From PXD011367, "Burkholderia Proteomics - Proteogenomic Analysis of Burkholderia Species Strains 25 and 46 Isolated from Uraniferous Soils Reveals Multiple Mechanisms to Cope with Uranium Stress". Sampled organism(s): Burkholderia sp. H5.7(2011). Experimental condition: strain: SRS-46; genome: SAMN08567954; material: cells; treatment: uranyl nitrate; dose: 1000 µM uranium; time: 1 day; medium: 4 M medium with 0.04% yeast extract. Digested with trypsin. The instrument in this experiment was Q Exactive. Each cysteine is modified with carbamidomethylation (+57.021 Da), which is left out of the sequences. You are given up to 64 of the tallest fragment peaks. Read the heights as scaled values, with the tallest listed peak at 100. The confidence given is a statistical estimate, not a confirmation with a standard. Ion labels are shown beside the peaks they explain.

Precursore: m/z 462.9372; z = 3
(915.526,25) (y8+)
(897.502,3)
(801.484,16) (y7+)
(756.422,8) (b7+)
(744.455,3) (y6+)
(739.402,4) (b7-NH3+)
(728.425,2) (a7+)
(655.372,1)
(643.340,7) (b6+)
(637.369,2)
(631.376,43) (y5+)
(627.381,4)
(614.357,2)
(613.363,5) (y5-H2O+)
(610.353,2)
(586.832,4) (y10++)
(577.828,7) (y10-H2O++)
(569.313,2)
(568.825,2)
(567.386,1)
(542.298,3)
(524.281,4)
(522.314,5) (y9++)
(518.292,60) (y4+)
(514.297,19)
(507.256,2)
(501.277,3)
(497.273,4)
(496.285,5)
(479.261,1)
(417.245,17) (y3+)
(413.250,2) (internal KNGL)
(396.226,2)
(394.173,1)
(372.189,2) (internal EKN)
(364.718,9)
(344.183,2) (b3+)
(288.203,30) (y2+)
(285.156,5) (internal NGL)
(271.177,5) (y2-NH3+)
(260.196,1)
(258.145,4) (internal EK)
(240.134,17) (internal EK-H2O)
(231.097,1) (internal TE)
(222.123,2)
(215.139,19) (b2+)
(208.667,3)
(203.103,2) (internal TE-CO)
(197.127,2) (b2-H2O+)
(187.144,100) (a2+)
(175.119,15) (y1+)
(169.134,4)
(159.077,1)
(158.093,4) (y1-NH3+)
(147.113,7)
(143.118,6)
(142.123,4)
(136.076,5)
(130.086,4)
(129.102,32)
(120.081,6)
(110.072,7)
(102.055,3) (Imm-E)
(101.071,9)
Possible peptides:
1) TIEKNGLLTELR: 0.99
Calculated mass: 1385.7878 Da
Precursor mass error: +1.4 ppm
Neutral mass: 1385.790 Da
Stretches of unproven order: T1-I2